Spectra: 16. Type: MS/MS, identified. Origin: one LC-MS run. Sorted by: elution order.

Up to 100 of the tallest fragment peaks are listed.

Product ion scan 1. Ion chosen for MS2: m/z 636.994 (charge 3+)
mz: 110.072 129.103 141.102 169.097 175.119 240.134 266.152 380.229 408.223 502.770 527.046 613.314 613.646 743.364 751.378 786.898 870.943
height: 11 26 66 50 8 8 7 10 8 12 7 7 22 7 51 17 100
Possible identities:
#1 APPAAPAAEEPGNPGGPPRR: good
Calculated mass: 1907.9602 Da
Share of listed intensity explained: 82%
Bonds covered: 7 of 19
Protein: Isoform 2 of NHS-like protein 3 (NHSL3, Q9P206-2)
Precursor neutral mass: 1907.960 Da
Residues whose order the peaks leave open: P6-E10, P11-R19
Identified fragments: 175.12 is y1, 502.77 is y10²⁺, 751.38 is y15²⁺, 786.90 is y16²⁺, 870.94 is y18²⁺, 613.31 is y19³⁺, 169.10 is b2, 266.15 is b3, 408.22 is b5, 141.10 is a2, 380.23 is a5, 240.13 is int. PAA

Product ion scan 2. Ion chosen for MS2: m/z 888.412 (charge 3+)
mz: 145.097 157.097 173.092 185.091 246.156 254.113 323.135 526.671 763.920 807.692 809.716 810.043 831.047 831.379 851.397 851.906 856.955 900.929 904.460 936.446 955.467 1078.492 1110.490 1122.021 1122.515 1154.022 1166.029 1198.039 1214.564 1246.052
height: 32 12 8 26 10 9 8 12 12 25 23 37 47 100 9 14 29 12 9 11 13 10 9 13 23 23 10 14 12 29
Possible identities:
#1 TAPSSSC[Carbamidomethyl]TAVASAASRPDSTHM[Oxidation]VEAR: good
Calculated mass: 2662.2075 Da
Share of listed intensity explained: 54%
Bonds covered: 7 of 25
Protein: Death-inducer obliterator 1 (DIDO1, Q9BTC0)
Precursor neutral mass: 2662.214 Da
Residues whose order the peaks leave open: T1-A2, P3-S4, S6-T8, A11-E24, A25-R26
Identified fragments: 246.16 is y2, 851.40 is y16²⁺, 900.93 is y17²⁺, 936.45 is y18²⁺, 1110.49 is y21²⁺, 1154.02 is y22²⁺, 1246.05 is y24²⁺, 831.05 is y24³⁺, 173.09 is b2, 1122.02 is y22-CH4SO²⁺, 145.10 is a2, 831.38 is y24³⁺ iso1, 1122.52 is y22-CH4SO²⁺ iso1

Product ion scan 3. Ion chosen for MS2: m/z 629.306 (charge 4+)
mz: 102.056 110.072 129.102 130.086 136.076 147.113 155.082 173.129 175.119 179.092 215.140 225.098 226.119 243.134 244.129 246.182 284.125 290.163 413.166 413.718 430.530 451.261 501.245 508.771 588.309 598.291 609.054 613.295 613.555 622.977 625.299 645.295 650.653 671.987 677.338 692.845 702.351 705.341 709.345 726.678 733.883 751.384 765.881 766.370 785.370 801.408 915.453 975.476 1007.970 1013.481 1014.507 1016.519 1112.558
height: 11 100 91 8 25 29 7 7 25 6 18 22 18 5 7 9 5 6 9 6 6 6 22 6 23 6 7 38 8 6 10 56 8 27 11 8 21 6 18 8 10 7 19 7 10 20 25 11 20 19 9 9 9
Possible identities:
#1 HSIYPGEEAIKPC[Carbamidomethyl]RPM[Oxidation]TNNAGR: good
Calculated mass: 2513.1904 Da
Share of listed intensity explained: 50%
Bonds covered: 8 of 21
Protein: Ribonuclease 3 (DROSHA, Q9NRR4)
Precursor neutral mass: 2513.195 Da
Residues whose order the peaks leave open: H1-S2, I3-Y4, G6-E8, P12-G21
Identified fragments: 175.12 is y1, 645.30 is y11²⁺, 430.53 is y11³⁺, 709.35 is y12²⁺, 765.88 is y13²⁺, 801.41 is y14²⁺, 671.99 is y18³⁺, 225.10 is b2, 501.25 is b4, 598.29 is b5, 1014.51 is y9-H2O, 613.30 is y11-CH4SO²⁺, 677.34 is y12-CH4SO²⁺, 733.88 is y13-CH4SO²⁺, 155.08 is int. PG, 284.13 is int. PGE, 413.17 is int. PGEE, 102.06 is Imm-E, 110.07 is Imm-H, 136.08 is Imm-Y

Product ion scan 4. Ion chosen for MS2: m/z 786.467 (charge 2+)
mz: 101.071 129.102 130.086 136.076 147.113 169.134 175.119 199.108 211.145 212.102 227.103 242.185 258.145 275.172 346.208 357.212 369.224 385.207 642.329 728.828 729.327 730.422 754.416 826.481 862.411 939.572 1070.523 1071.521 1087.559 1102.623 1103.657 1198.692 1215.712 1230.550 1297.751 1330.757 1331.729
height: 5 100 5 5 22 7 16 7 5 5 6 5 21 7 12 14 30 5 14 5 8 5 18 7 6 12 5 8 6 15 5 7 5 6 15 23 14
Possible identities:
#1 LKDLYIRPNIAQK: firm
Calculated mass: 1570.9195 Da
Share of listed intensity explained: 61%
Bonds covered: 8 of 12
Protein: FACT complex subunit SPT16 (SUPT16H, Q9Y5B9)
Precursor neutral mass: 1570.919 Da
Residues whose order the peaks leave open: L1-K2, R7-I10
Identified fragments: 147.11 is y1, 275.17 is y2, 346.21 is y3, 826.48 is y7, 939.57 is y8, 1102.62 is y9, 1215.71 is y10, 1330.76 is y11, 242.19 is b2, 357.21 is b3, 1297.75 is b11, 129.10 is y1-H2O, 130.09 is y1-NH3, 258.15 is y2-NH3, 1198.69 is y10-NH3, 101.07 is Imm-Q, 136.08 is Imm-Y

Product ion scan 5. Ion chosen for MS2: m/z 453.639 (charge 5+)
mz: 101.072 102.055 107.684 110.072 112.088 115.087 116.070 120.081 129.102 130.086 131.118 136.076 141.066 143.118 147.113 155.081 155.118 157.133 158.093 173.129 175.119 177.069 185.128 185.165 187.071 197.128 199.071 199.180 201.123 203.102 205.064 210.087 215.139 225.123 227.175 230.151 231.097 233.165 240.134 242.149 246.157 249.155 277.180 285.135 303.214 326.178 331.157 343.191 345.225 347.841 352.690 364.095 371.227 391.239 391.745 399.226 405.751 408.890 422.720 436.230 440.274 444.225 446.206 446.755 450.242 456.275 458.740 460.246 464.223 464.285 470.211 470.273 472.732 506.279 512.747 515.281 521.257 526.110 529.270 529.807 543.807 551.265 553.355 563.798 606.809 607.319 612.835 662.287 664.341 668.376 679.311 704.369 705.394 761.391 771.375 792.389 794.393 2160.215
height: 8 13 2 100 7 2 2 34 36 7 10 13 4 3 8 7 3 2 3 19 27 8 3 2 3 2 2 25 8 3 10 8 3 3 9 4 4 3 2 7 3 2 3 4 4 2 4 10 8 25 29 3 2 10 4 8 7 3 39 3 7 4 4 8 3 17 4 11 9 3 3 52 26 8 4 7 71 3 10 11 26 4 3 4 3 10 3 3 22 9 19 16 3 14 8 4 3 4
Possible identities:
#1 RRPSLLSEFHPGSDRPQER: firm
Calculated mass: 2263.1570 Da
Share of listed intensity explained: 50%
Bonds covered: 9 of 18
Protein: Nuclear receptor corepressor 1 (NCOR1, O75376)
Precursor neutral mass: 2263.159 Da
Residues whose order the peaks leave open: R1-S7, S13-D14, P16-E18
Identified fragments: 175.12 is y1, 529.27 is y4, 343.19 is y5²⁺, 444.23 is y7²⁺, 472.73 is y8²⁺, 521.26 is y9²⁺, 347.84 is y9³⁺, 405.75 is b7²⁺, 470.27 is b8²⁺, 543.81 is b9²⁺, 158.09 is y1-NH3, 464.22 is y8-NH3²⁺, 512.75 is y9-NH3²⁺, 155.08 is int. PG, 173.13 is int. SL-CO, 199.18 is int. LL-CO, 201.12 is int. SL, 227.18 is int. LL, 285.14 is int. FH, 101.07 is Imm-Q, 102.06 is Imm-E, 110.07 is Imm-H, 112.09 is Imm-R-NH3, 120.08 is Imm-F

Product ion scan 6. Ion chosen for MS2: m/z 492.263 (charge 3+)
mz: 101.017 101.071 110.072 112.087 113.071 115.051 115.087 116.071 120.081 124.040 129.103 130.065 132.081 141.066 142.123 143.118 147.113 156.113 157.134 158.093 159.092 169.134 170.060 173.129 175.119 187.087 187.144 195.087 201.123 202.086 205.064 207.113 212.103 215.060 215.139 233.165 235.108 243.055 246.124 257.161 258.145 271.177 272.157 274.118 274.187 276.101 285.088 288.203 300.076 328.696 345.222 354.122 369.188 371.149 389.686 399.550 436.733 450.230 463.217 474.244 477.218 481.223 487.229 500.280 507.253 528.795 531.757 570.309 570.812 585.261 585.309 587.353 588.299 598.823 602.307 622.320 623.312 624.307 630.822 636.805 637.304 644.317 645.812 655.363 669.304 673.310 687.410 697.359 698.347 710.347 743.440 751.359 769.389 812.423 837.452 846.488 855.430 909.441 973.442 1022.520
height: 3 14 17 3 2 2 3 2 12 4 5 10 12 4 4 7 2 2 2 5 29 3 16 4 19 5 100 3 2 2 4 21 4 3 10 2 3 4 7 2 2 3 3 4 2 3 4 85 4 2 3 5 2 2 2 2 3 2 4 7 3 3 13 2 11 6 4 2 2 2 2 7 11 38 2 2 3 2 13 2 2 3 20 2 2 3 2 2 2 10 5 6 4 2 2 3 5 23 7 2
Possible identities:
#1 TLGM[Oxidation]AISERPDLR: firm
Calculated mass: 1473.7610 Da
Share of listed intensity explained: 42%
Bonds covered: 8 of 12
Protein: RRP12-like protein (RRP12, Q5JTH9)
Precursor neutral mass: 1473.767 Da
Residues whose order the peaks leave open: T1-L2, A5-I6, S7-E8, P10-D11
Identified fragments: 175.12 is y1, 288.20 is y2, 500.28 is y4, 328.70 is y5²⁺, 436.73 is y7²⁺, 528.80 is y9²⁺, 602.31 is y10²⁺, 630.82 is y11²⁺, 215.14 is b2, 272.16 is b3, 158.09 is y1-NH3, 271.18 is y2-NH3, 855.43 is y7-NH3, 570.31 is y10-CH4SO²⁺, 598.82 is y11-CH4SO²⁺, 585.31 is b6-H2O, 187.14 is a2, 276.10 is int. GM[Oxidation]A, 369.19 is int. RPD, 112.09 is Imm-R-NH3, 570.81 is y10-CH4SO²⁺ iso1

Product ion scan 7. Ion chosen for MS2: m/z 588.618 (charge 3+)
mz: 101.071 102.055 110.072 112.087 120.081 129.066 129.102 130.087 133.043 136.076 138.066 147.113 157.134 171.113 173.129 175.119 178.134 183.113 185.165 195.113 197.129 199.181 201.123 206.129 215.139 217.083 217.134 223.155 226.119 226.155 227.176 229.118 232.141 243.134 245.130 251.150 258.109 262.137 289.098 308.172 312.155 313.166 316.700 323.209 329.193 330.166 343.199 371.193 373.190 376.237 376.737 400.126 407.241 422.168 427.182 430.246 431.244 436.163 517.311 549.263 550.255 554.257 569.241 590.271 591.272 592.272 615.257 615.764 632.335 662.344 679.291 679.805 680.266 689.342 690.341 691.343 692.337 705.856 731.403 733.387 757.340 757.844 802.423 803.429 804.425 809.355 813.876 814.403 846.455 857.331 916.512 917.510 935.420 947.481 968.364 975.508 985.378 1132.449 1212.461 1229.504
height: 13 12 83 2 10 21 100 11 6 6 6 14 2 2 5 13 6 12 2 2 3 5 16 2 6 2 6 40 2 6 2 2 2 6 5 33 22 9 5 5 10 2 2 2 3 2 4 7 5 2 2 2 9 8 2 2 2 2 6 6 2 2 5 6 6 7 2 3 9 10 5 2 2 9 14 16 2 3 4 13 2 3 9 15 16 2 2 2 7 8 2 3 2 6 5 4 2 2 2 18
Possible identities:
#1 HLGVKPFQC[Carbamidomethyl]QFC[Carbamidomethyl]DK: firm
Calculated mass: 1762.8283 Da
Share of listed intensity explained: 50%
Bonds covered: 12 of 13
Protein: Zinc finger and BTB domain-containing protein 11 (ZBTB11, O95625)
Precursor neutral mass: 1762.832 Da
Residues whose order the peaks leave open: C9-Q10
Identified fragments: 147.11 is y1, 262.14 is y2, 422.17 is y3, 569.24 is y4, 857.33 is y6, 985.38 is y7, 1132.45 is y8, 1229.50 is y9, 615.26 is y9²⁺, 757.34 is y12²⁺, 813.88 is y13²⁺, 251.15 is b2, 308.17 is b3, 407.24 is b4, 316.70 is b6²⁺, 809.36 is b13²⁺, 129.10 is y1-H2O, 130.09 is y1-NH3, 679.29 is y5-H2O, 680.27 is y5-NH3, 968.36 is y7-NH3, 1212.46 is y9-NH3, 223.16 is a2, 436.16 is int. FQC[Carbamidomethyl], 101.07 is Imm-Q, 110.07 is Imm-H, 120.08 is Imm-F, 133.04 is Imm-C(cam), 615.76 is y9²⁺ iso1, 757.84 is y12²⁺ iso1

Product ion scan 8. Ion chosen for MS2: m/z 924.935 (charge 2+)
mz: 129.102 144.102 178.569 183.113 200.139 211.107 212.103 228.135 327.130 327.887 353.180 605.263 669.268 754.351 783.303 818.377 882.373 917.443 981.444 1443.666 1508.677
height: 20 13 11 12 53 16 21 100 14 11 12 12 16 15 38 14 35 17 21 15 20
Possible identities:
#1 NLNPNDSIVVNSC[Carbamidomethyl]QM[Oxidation]K: good
Calculated mass: 1847.8506 Da
Share of listed intensity explained: 79%
Bonds covered: 6 of 15
Protein: General transcription factor 3C polypeptide 1 (GTF3C1, Q12789)
Precursor neutral mass: 1847.855 Da
Residues whose order the peaks leave open: N1-L2, P4-I8, S12-K16
Identified fragments: 669.27 is y5, 783.30 is y6, 882.37 is y7, 981.44 is y8, 754.35 is y13²⁺, 228.14 is b2, 129.10 is y1-H2O, 818.38 is y7-CH4SO, 917.44 is y8-CH4SO, 211.11 is b2-NH3, 200.14 is a2, 212.10 is int. NP, 327.13 is int. PND

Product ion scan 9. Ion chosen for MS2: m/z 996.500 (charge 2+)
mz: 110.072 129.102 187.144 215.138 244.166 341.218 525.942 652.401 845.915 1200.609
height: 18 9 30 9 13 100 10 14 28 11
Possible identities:
#1 TLSPSSGYSSQSGTPTLPPK: good
Calculated mass: 1990.9848 Da
Share of listed intensity explained: 84%
Bonds covered: 5 of 19
Protein: NHS-like protein 3 (NHSL3, Q9P206)
Precursor neutral mass: 1990.985 Da
Residues whose order the peaks leave open: T1-L2, P4-T14, P15-L17, P19-K20
Identified fragments: 244.17 is y2, 341.22 is y3, 652.40 is y6, 845.92 is y17²⁺, 215.14 is b2, 129.10 is y1-H2O, 187.14 is a2

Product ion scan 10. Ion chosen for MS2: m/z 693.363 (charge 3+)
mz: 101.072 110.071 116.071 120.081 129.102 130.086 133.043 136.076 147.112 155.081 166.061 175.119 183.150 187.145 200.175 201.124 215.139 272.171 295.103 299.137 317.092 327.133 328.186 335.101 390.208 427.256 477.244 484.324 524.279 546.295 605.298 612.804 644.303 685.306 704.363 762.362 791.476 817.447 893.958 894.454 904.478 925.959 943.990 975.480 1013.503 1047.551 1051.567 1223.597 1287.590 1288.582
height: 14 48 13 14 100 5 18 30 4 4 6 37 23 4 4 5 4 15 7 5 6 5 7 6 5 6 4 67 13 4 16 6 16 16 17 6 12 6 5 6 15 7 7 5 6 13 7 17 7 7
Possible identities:
#1 KVDLVVHPSM[Oxidation]DQNDPLVR: good
Calculated mass: 2077.0626 Da
Share of listed intensity explained: 39%
Bonds covered: 6 of 17
Protein: General transcription factor 3C polypeptide 1 (GTF3C1, Q12789)
Precursor neutral mass: 2077.067 Da
Residues whose order the peaks leave open: D3-V5, V6-H7, P8-D14, P15-V17
Identified fragments: 175.12 is y1, 484.32 is y4, 1287.59 is y11, 644.30 is y11²⁺, 762.36 is y13²⁺, 925.96 is y16²⁺, 975.48 is y17²⁺, 791.48 is b7, 1223.60 is y11-CH4SO, 893.96 is b16-H2O²⁺, 200.18 is a2, 328.19 is int. VDL, 427.26 is int. VDLV, 101.07 is Imm-Q, 110.07 is Imm-H, 894.45 is b16-H2O²⁺ iso1

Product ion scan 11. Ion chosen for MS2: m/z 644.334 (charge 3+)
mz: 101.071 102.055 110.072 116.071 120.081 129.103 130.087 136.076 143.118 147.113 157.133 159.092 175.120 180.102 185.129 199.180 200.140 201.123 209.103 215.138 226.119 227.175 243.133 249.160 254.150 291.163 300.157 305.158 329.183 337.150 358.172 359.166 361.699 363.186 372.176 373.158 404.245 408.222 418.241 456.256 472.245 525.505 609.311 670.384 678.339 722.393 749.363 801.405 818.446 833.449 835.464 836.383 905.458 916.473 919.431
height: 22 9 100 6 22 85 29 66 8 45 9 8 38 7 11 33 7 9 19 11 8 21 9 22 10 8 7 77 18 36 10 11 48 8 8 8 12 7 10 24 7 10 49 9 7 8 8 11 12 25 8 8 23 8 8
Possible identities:
#1 RSDLHLILM[Oxidation]SATVDSEK: firm
Calculated mass: 1929.9830 Da
Share of listed intensity explained: 48%
Bonds covered: 10 of 16
Protein: ATP-dependent RNA helicase DHX29 (DHX29, Q7Z478)
Precursor neutral mass: 1929.980 Da
Residues whose order the peaks leave open: R1-D3, L8-M9, T12-D14, S15-E16
Identified fragments: 147.11 is y1, 363.19 is y3, 678.34 is y6, 749.36 is y7, 836.38 is y8, 359.17 is b3, 472.25 is b4, 609.31 is b5, 305.16 is b5²⁺, 722.39 is b6, 361.70 is b6²⁺, 835.46 is b7, 418.24 is b7²⁺, 129.10 is y1-H2O, 130.09 is y1-NH3, 919.43 is y9-CH4SO, 818.45 is b7-NH3, 102.06 is Imm-E, 110.07 is Imm-H

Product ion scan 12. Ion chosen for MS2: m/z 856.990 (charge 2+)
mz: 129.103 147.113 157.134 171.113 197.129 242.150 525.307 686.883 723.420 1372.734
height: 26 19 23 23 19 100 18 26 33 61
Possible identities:
#1 GLAVPDGPLGLPPKPER: good
Calculated mass: 1711.9621 Da
Share of listed intensity explained: 58%
Bonds covered: 4 of 16
Protein: NHS-like protein 3 (NHSL3, Q9P206)
Precursor neutral mass: 1711.965 Da
Residues whose order the peaks leave open: G1-L2, P5-L11, P12-R17
Identified fragments: 723.42 is y6, 686.88 is y13²⁺, 171.11 is b2, 242.15 is b3, 197.13 is int. VP

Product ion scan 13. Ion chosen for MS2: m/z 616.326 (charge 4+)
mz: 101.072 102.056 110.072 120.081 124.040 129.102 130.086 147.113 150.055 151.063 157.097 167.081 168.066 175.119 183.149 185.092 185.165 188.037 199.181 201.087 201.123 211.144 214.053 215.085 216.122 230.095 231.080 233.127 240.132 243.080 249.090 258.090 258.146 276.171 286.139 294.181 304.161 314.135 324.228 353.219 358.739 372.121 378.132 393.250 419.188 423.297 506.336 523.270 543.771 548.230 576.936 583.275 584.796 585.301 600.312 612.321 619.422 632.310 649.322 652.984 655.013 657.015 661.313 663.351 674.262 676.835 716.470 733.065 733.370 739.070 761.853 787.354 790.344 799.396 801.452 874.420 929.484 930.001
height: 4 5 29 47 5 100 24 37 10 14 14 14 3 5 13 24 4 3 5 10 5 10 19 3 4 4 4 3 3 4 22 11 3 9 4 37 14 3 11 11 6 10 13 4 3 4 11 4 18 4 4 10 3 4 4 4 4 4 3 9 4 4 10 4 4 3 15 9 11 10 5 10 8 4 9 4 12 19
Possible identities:
#1 TM[Oxidation]EVKPC[Carbamidomethyl]PFRPYHSPLLVFK: firm
Calculated mass: 2461.2650 Da
Share of listed intensity explained: 51%
Bonds covered: 8 of 19
Protein: Zinc finger C3H1 domain-containing protein (ZFC3H1, O60293)
Precursor neutral mass: 2461.275 Da
Residues whose order the peaks leave open: T1-M2, V4-S14
Identified fragments: 147.11 is y1, 294.18 is y2, 393.25 is y3, 506.34 is y4, 619.42 is y5, 716.47 is y6, 358.74 is y6²⁺, 249.09 is b2, 378.13 is b3, 652.98 is b16³⁺, 129.10 is y1-H2O, 130.09 is y1-NH3, 276.17 is y2-H2O, 185.09 is b2-CH4SO, 231.08 is b2-H2O, 314.14 is b3-CH4SO, 324.23 is int. PLL, 423.30 is int. PLLV, 102.06 is Imm-E, 110.07 is Imm-H, 120.08 is Imm-F

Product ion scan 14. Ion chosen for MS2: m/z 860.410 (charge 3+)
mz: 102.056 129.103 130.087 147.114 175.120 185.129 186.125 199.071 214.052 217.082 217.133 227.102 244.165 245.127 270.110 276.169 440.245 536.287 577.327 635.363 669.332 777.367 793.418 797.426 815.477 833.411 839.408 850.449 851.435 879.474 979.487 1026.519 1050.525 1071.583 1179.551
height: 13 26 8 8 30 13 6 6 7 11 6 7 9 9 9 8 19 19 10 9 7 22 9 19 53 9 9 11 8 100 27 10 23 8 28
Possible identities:
#1 KGPPLGGGEGEAESADTM[Oxidation]PFVM[Oxidation]LTR: firm
Calculated mass: 2578.2043 Da
Share of listed intensity explained: 64%
Bonds covered: 13 of 24
Protein: Regulator of nonsense transcripts 2 (UPF2, Q9HAU5)
Precursor neutral mass: 2578.208 Da
Residues whose order the peaks leave open: K1-G2, P3-E9, S14-A15, D16-T17, P19-F20, M22-L23
Identified fragments: 175.12 is y1, 276.17 is y2, 536.29 is y4, 635.36 is y5, 879.47 is y7, 440.25 is y7²⁺, 1026.52 is y8, 186.13 is b2, 793.42 is b9, 850.45 is b10, 979.49 is b11, 1050.53 is b12, 1179.55 is b13, 669.33 is b15²⁺, 777.37 is b17²⁺, 833.41 is b10-NH3, 199.07 is int. ES-H2O, 217.08 is int. ES, 102.06 is Imm-E

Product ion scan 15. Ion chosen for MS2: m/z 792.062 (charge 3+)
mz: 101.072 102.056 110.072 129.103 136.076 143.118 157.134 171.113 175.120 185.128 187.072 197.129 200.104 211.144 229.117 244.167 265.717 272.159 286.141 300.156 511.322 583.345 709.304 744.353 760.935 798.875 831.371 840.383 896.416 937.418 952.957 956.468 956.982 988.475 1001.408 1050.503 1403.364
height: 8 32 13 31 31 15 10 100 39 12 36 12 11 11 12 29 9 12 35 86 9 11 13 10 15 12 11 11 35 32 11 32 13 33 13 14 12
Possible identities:
#1 LGEVALLQGNHQIVEM[Oxidation]C[Carbamidomethyl]YQR: good
Calculated mass: 2373.1569 Da
Share of listed intensity explained: 72%
Bonds covered: 7 of 19
Protein: Coatomer subunit alpha (COPA, P53621)
Precursor neutral mass: 2373.164 Da
Residues whose order the peaks leave open: L1-G2, L7-I13, V14-Q19
Identified fragments: 175.12 is y1, 1001.41 is y7, 896.42 is y14²⁺, 952.96 is y15²⁺, 988.48 is y16²⁺, 171.11 is b2, 300.16 is b3, 583.35 is b6, 709.30 is y5-CH4SO, 937.42 is y7-CH4SO, 1050.50 is y8-CH4SO, 143.12 is a2, 272.16 is a3, 157.13 is int. AL-CO, 185.13 is int. AL, 187.07 is int. GE, 229.12 is int. EV, 286.14 is int. GEV, 101.07 is Imm-Q, 102.06 is Imm-E, 110.07 is Imm-H, 136.08 is Imm-Y

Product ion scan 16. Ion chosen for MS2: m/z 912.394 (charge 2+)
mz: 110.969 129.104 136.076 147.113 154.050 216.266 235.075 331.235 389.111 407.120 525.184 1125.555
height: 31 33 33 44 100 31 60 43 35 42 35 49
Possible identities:
#1 SM[Oxidation]DGYESYGEC[Carbamidomethyl]VVALK: good
Calculated mass: 1822.7754 Da
Share of listed intensity explained: 63%
Bonds covered: 5 of 15
Protein: Phosphatidylinositol 3,4,5-trisphosphate 5-phosphatase 2 (INPPL1, O15357)
Precursor neutral mass: 1822.773 Da
Residues whose order the peaks leave open: S1-M2, D3-G4, Y5-E6, S7-V13, A14-L15
Identified fragments: 147.11 is y1, 331.24 is y3, 1125.56 is y10, 235.08 is b2, 407.12 is b4, 129.10 is y1-H2O, 389.11 is b4-H2O, 136.08 is Imm-Y

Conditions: Source species: Homo sapiens. The study sought proteins that interact with the receptor tyrosine kinase EphA2 in nasopharyngeal carcinoma cells. EphA2 complexes were co-immunoprecipitated from 5-8F cell lysates, resolved by SDS-PAGE, and the whole lane was cut into bands of different molecular weight; each band was analysed by LC-MS/MS in three replicates. Sample details: strain: 5-8F nasopharyngeal carcinoma cell line; material: cell lysate; health: nasopharyngeal carcinoma; extract: anti-EphA2 co-immunoprecipitate, SDS-PAGE in-gel tryptic digest. The peptides come from proteins digested with trypsin. Instrument used: Q Exactive. Fragmentation used: HCD.